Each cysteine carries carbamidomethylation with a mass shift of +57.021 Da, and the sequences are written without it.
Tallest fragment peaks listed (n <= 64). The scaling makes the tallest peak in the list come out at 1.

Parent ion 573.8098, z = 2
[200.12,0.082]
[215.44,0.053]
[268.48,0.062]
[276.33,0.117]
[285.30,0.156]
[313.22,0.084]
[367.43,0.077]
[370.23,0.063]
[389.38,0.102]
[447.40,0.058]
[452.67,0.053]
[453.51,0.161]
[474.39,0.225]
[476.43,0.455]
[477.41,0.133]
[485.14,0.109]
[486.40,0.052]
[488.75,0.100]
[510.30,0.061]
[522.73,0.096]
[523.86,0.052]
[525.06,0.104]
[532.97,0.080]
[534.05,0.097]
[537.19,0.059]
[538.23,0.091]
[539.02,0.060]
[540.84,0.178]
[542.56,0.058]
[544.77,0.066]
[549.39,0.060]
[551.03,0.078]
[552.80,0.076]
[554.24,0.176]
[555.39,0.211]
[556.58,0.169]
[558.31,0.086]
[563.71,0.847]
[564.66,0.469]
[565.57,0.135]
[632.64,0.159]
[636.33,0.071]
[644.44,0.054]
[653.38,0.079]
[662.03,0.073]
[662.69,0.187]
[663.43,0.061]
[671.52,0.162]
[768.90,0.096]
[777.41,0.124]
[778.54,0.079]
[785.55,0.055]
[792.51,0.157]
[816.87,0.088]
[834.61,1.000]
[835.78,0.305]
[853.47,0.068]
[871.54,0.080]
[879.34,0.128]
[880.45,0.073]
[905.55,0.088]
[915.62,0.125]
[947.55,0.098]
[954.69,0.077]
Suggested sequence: AGALGDSVSITR
Confidence: likely
Other candidates: AGALGN[+0.9840]SVSITR [long shot]
Assignments (first sequence): 276.33 y2+ | 389.38 y3+ | 476.43 y4+ | 777.41 y7+ | 834.61 y8+ | 947.55 y9+ | 474.39 y9++ | 200.12 b3+ | 313.22 b4+ | 370.23 b5+ | 671.52 b8+ | 871.54 b10+ | 644.44 y6-H2O+ | 653.38 b8-H2O+ | 954.69 b11-H2O+ | 285.30 a4+ | 477.41 y4+ 13C | 778.54 y7+ 13C | 835.78 y8+ 13C

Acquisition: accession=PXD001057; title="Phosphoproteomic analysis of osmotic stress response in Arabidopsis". The sample derives from Arabidopsis thaliana. What were the spectra measured on? LTQ Orbitrap. MS2 resolution: low (0.5 m/z tolerance).